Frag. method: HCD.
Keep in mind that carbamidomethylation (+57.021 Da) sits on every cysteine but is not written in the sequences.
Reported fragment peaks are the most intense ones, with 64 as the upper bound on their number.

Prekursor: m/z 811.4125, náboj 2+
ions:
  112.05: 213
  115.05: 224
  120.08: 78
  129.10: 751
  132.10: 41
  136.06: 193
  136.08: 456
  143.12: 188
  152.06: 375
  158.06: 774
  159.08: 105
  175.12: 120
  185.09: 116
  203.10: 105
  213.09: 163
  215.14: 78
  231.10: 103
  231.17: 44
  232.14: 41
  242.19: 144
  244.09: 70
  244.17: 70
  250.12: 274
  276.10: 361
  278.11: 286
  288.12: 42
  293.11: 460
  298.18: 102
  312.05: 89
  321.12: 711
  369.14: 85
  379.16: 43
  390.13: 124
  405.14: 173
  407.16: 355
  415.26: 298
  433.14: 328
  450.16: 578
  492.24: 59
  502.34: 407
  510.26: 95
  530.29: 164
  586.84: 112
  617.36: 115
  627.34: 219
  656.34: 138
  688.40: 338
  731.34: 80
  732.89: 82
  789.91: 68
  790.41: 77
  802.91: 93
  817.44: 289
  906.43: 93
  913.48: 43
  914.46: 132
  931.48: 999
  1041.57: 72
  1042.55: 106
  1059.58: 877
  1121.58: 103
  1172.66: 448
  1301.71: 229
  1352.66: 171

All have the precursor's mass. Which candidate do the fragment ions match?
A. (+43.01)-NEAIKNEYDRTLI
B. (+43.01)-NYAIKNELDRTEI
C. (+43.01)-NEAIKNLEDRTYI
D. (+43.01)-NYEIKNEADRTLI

Option D. Matched b and y fragment ions: 5 for A, 5 for B, 3 for C and 15 for D.

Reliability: firm
Assigned peaks: y1 132.10, imm. Y 136.08, b1 158.06, int(TL) 215.14, int(IK) 242.19, int(NE) 244.09, int(YE) 293.11, b2 321.12, b3-NH3 433.14, b3 450.16, y4 502.34, y9^2 530.29, y10^2 586.84, y5 617.36, y6 688.40, y12^2 732.89, p-NH3^2 802.91, y7 817.44, y8-H2O 913.48, y8-NH3 914.46, y8 931.48, y9-H2O 1041.57, y9-NH3 1042.55, y9 1059.58, y10 1172.66, y11 1301.71